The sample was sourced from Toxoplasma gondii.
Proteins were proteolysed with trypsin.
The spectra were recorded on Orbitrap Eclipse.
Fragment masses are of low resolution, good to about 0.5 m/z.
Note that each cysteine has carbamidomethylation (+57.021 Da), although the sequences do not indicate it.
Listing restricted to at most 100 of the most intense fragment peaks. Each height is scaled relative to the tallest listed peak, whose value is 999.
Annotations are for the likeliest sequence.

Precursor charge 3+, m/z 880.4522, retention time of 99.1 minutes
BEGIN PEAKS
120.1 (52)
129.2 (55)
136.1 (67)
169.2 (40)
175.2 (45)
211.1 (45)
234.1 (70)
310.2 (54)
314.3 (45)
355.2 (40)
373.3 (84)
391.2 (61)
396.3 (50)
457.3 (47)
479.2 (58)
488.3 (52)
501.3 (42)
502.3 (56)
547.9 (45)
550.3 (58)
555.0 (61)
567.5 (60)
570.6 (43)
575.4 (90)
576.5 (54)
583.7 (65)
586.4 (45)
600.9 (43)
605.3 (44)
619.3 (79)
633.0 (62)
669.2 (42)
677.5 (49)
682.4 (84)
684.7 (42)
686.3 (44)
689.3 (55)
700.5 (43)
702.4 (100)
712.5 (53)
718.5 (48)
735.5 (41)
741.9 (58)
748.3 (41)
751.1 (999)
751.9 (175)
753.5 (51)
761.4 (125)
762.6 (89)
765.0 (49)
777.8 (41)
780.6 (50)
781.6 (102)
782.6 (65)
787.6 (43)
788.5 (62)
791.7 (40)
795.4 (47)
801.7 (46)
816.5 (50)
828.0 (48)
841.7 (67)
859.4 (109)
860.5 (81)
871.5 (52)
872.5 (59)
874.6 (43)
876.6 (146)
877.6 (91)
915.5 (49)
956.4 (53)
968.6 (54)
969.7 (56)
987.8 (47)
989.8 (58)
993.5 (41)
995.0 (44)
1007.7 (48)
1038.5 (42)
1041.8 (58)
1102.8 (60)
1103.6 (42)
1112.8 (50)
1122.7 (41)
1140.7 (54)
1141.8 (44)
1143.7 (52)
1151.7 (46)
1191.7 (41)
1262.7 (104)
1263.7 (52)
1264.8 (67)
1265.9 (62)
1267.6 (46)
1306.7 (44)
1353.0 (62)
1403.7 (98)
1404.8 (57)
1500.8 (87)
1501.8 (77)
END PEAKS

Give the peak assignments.
373.3	y3
488.3	y4
575.4	y5
761.4	y6
1102.8	y9
1262.7	y10
567.5	b5
682.4	b6
781.6	b7
993.5	b9
1151.7	b11
1264.8	b12
633.0	b12++
129.2	y1-H2O
355.2	y3-H2O
782.6	b7 isotope
1103.6	y9 isotope
1265.9	b12 isotope

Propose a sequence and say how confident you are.
IVRPTDVPDTGLLCDLLWSDPEK (confidence 99%)

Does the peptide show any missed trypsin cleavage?
Zero missed sites.

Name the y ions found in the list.
y3, y4, y5, y6, y9 and y10.

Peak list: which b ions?
b5, b6, b7, b9, b11 and b12.